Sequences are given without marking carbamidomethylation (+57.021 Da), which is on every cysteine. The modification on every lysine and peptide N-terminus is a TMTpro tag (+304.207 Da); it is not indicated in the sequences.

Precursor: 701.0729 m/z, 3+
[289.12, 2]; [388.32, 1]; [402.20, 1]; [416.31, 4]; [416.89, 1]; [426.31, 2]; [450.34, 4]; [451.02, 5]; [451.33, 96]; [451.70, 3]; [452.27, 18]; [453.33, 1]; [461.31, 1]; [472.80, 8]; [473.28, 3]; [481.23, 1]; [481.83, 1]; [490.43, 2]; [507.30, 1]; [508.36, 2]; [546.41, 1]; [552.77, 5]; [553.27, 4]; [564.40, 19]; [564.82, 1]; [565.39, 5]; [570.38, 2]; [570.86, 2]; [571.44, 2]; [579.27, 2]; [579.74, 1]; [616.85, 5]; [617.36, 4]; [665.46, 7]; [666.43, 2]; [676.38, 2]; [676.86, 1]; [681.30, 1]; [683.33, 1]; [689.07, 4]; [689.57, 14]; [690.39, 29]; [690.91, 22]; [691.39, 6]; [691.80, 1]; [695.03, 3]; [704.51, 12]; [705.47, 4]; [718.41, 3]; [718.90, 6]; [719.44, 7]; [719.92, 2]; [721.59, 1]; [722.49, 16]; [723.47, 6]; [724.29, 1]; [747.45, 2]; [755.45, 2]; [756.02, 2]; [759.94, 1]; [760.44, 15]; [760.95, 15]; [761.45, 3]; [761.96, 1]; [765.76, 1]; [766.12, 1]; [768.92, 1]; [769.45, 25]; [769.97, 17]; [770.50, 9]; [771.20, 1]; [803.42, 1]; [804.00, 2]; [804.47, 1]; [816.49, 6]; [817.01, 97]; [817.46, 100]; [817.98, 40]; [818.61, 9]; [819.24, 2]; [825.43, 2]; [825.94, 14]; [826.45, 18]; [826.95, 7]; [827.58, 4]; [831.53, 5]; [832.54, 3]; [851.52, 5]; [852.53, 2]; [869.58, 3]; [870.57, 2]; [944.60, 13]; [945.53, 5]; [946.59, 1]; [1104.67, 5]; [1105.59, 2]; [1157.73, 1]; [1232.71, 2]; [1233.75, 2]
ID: GVQELLCQFGTLK
Confidence: 99%
Close rivals: none
Modifications: only the fixed ones
Chemical formula: C82[13C]14H159N19[15N]4O26S
Source protein: CD177 molecule (CD177, F7H098)
Location: 231-243
Organism: Macaca mulatta
Peaks accounted for: 451.33 y1+; 472.80 b6++; 552.77 b7++; 564.40 y2+; 616.85 b8++; 665.46 y3+; 666.43 y3+ isotope; 690.39 b9++ or a4+; 704.51 y4-H2O+; 718.41 b4+; 718.90 b10++; 722.49 y4+; 723.47 y4+ isotope; 760.44 b11-H2O++; 769.45 b11++; 817.01 b12-H2O++; 826.45 b12++; 831.53 b5+; 832.54 b5+ isotope; 851.52 y5-H2O+; 869.58 y5+; 870.57 y5+ isotope; 944.60 b6+; 945.53 b6+ isotope; 1104.67 b7+; 1105.59 b7+ isotope; 1232.71 b8+; 1233.75 b8+ isotope

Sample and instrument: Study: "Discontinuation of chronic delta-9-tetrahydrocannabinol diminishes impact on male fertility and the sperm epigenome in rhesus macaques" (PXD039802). The sample comes from Macaca mulatta. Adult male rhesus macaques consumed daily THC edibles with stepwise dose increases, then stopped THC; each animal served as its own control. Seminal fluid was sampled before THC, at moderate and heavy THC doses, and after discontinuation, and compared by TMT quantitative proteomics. Conditions of this sample: run type: fraction series; material: seminal fluid; mixed conditions: pre-THC, moderate THC, heavy THC and post-discontinuation samples plus pooled reference. Peptides were produced with trypsin as the protease. Acquisition instrument: Orbitrap Fusion. The fragment scans are low resolution (about ±0.5 m/z).